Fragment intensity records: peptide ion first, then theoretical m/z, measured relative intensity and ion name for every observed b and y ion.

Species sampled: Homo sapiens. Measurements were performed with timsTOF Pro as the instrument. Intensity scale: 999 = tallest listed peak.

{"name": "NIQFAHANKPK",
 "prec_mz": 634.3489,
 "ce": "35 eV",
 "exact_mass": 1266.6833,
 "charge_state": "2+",
 "mz": [557.341, 503.261, 244.166, 694.399, 1040.564, 765.437, 1024.532, 711.357, 356.193, 912.505, 486.303, 372.261, 782.394, 896.437],
 "rel_int": [999, 840, 658, 587, 579, 516, 507, 491, 373, 373, 357, 325, 174, 103],
 "assignment": ["y5", "b4", "y2", "y6", "y9", "y7", "b9", "b6", "b3", "y8", "y4", "y3", "b7", "b8"]}

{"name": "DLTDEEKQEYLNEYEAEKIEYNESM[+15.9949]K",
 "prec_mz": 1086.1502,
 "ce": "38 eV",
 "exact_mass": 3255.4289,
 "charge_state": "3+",
 "mz": [703.278, 624.266, 381.180, 1157.551, 1114.498, 445.193, 787.329, 643.800, 510.223, 804.357, 916.372, 1084.988, 1088.474, 1235.561, 1003.457, 574.235, 1029.456],
 "rel_int": [999, 851, 806, 783, 749, 738, 715, 670, 659, 647, 647, 568, 556, 556, 500, 261, 261],
 "assignment": ["b6", "y5", "y3", "y9", "b18 2+", "b4", "y6", "y10 2+", "y4", "b13 2+", "y7", "y17 2+", "b9", "b20 2+", "y16 2+", "b5", "y8"]}

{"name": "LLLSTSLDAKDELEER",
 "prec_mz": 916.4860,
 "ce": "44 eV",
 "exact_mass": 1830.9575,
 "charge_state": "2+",
 "mz": [227.175, 918.453, 1405.681, 340.259, 1217.601, 433.204, 675.331, 304.162, 989.490, 790.358, 615.371, 1304.633, 1104.517, 1492.713, 914.519],
 "rel_int": [999, 888, 752, 740, 679, 666, 654, 641, 641, 555, 321, 308, 296, 296, 123],
 "assignment": ["b2", "y7", "y12", "b3", "y10", "y3", "y5", "y2", "y8", "y6", "b6", "y11", "y9", "y13", "b9"]}

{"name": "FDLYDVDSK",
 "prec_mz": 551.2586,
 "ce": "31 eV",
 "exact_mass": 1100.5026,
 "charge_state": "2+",
 "mz": [726.330, 563.267, 448.240, 234.145, 349.172, 839.415, 263.103, 376.187, 654.277, 954.441],
 "rel_int": [999, 765, 609, 481, 293, 293, 225, 220, 115, 96],
 "assignment": ["y6", "y5", "y4", "y2", "y3", "y7", "b2", "b3", "b5", "y8"]}

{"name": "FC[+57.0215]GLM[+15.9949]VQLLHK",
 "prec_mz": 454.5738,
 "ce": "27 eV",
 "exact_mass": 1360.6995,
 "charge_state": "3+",
 "mz": [510.340, 284.172, 638.398, 365.128, 397.256, 499.297, 308.106, 852.374, 625.247, 478.212, 607.823, 965.458, 884.502, 608.304, 737.467],
 "rel_int": [999, 793, 742, 558, 455, 360, 345, 345, 338, 330, 323, 213, 88, 81, 81],
 "assignment": ["y4", "y2", "y5", "b3", "y3", "y8 2+", "b2", "b7", "b5", "b4", "y10 2+", "b8", "y7", "b10 2+", "y6"]}

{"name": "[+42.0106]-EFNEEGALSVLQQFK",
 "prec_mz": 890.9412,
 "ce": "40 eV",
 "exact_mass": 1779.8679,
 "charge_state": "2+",
 "mz": [550.298, 663.382, 691.257, 294.181, 748.278, 1219.668, 849.483, 819.316, 319.129, 962.567, 762.451, 562.214, 433.172, 1090.625, 422.240, 1033.604, 1348.711, 932.400, 1019.432, 1462.754, 1118.500, 1231.584],
 "rel_int": [999, 800, 717, 659, 647, 642, 630, 614, 597, 444, 423, 357, 319, 315, 257, 236, 228, 195, 54, 50, 46, 41],
 "assignment": ["y4", "y5", "b5", "y2", "b6", "y11", "y7", "b7", "b2", "y8", "y6", "b4", "b3", "y10", "y3", "y9", "y12", "b8", "b9", "y13", "b10", "b11"]}

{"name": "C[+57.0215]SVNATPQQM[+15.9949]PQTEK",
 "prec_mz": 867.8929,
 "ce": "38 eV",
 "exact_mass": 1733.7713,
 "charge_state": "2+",
 "mz": [276.155, 377.203, 1102.520, 248.070, 749.350, 602.314, 986.436, 1274.604, 1203.567, 1005.467, 461.181, 633.266, 347.138, 532.218, 877.408, 1388.647],
 "rel_int": [999, 893, 893, 858, 776, 705, 658, 588, 552, 494, 353, 282, 129, 118, 118, 118],
 "assignment": ["y2", "y3", "y9", "b2", "y6", "y5", "b9", "y11", "y10", "y8", "b4", "b6", "b3", "b5", "y7", "y12"]}

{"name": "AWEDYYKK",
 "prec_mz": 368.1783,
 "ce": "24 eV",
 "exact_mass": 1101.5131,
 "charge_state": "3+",
 "mz": [301.171, 438.271, 716.361, 516.245, 275.208, 845.404, 665.257, 601.334],
 "rel_int": [999, 775, 698, 637, 508, 508, 448, 405],
 "assignment": ["y4 2+", "y3", "y5", "y7 2+", "y2", "y6", "b5", "y4"]}

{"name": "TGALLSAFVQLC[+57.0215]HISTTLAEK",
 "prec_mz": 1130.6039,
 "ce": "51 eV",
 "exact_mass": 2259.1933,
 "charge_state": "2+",
 "mz": [343.198, 999.547, 347.193, 860.488, 749.404, 862.488, 561.324, 614.351, 988.546, 1159.578, 456.282, 761.419, 460.277, 230.114, 662.372, 543.314, 1272.662, 1400.720],
 "rel_int": [999, 999, 898, 898, 825, 753, 739, 724, 724, 666, 637, 637, 622, 521, 478, 449, 333, 290],
 "assignment": ["b4", "y9", "y3", "b9", "y7", "y8", "y5", "b7", "b10", "y10", "b5", "b8", "y4", "b3", "y6", "b6", "y11", "y12"]}

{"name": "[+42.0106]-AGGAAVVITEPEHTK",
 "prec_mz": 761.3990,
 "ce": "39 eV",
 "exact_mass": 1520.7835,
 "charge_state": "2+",
 "mz": [469.241, 299.135, 370.172, 841.405, 611.315, 954.489, 1053.557, 568.309, 248.160, 740.357, 228.098, 782.441, 385.219, 681.393, 1152.626, 1008.536, 1223.663, 1294.700, 514.262, 911.483],
 "rel_int": [999, 995, 894, 684, 676, 415, 394, 225, 208, 180, 173, 143, 135, 103, 73, 62, 60, 60, 56, 26],
 "assignment": ["b6", "b4", "b5", "y7", "y5", "y8", "y9", "b7", "y2", "y6", "b3", "b9", "y3", "b8", "y10", "b11", "y11", "y12", "y4", "b10"]}

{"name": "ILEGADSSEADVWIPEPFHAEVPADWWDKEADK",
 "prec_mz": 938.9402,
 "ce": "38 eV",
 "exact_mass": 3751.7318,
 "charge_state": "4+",
 "mz": [1134.024, 599.304, 794.868, 356.218, 680.812, 1283.605, 1390.653, 1190.566, 446.214, 1426.172, 413.239, 686.336, 590.314, 484.277, 1085.497, 1020.976, 1088.474, 891.421, 1187.543, 1360.617],
 "rel_int": [999, 856, 856, 820, 666, 630, 583, 571, 523, 476, 464, 428, 392, 369, 143, 131, 131, 119, 119, 119],
 "assignment": ["y19 2+", "b6", "y13 2+", "b3", "y11 2+", "y21 2+", "y23 2+", "y20 2+", "y7 2+", "y24 2+", "b4", "b7", "y5", "b5", "y18 2+", "y17 2+", "b11", "y7", "b12", "y11"]}

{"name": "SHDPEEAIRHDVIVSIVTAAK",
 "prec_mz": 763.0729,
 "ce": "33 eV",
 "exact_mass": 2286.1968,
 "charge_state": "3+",
 "mz": [340.125, 974.547, 1032.060, 693.823, 225.098, 750.365, 1071.053, 788.488, 799.900, 899.958, 644.289, 626.867, 1035.485, 390.235, 704.917, 602.387, 1000.640, 926.020, 796.978, 695.263, 289.187, 689.419, 761.459, 843.416, 1035.534, 949.492, 489.303, 901.572, 566.221, 879.384, 766.300],
 "rel_int": [999, 797, 797, 664, 569, 489, 473, 430, 430, 430, 383, 345, 340, 335, 330, 303, 303, 287, 255, 239, 229, 223, 223, 223, 202, 186, 165, 149, 138, 122, 64],
 "assignment": ["b3", "y18 2+", "y19 2+", "b12 2+", "b2", "b13 2+", "b20 2+", "y8", "b14 2+", "b16 2+", "b11 2+", "y12 2+", "b9", "y4", "y13 2+", "y6", "y10", "y17 2+", "y15 2+", "b6", "y3", "y7", "y14 2+", "b15 2+", "b19 2+", "b17 2+", "y5", "y9", "b5", "b8", "b7"]}

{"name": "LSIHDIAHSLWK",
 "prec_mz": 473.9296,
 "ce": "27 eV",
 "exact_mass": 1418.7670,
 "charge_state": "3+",
 "mz": [371.206, 333.192, 566.293, 446.276, 533.308, 969.515, 854.488, 553.791, 485.261, 653.849, 670.367, 637.338, 679.377, 750.414, 1106.574, 741.404, 610.333],
 "rel_int": [999, 975, 892, 880, 868, 868, 773, 714, 666, 642, 500, 440, 321, 309, 143, 131, 119],
 "assignment": ["y6 2+", "y2", "b5", "y3", "y4", "y8", "y7", "y9 2+", "y8 2+", "y11 2+", "y5", "b11 2+", "b6", "b7", "y9", "y6", "y10 2+"]}

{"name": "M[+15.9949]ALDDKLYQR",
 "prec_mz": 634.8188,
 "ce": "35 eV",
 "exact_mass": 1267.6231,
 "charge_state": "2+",
 "mz": [579.325, 937.474, 466.241, 707.420, 447.191, 822.447, 562.218, 332.164, 303.178, 690.313, 1050.558, 803.397, 1121.595, 219.080, 966.460],
 "rel_int": [999, 946, 922, 816, 544, 502, 497, 473, 396, 331, 301, 242, 201, 177, 130],
 "assignment": ["y4", "y7", "y3", "y5", "b4", "y6", "b5", "b3", "y2", "b6", "y8", "b7", "y9", "b2", "b8"]}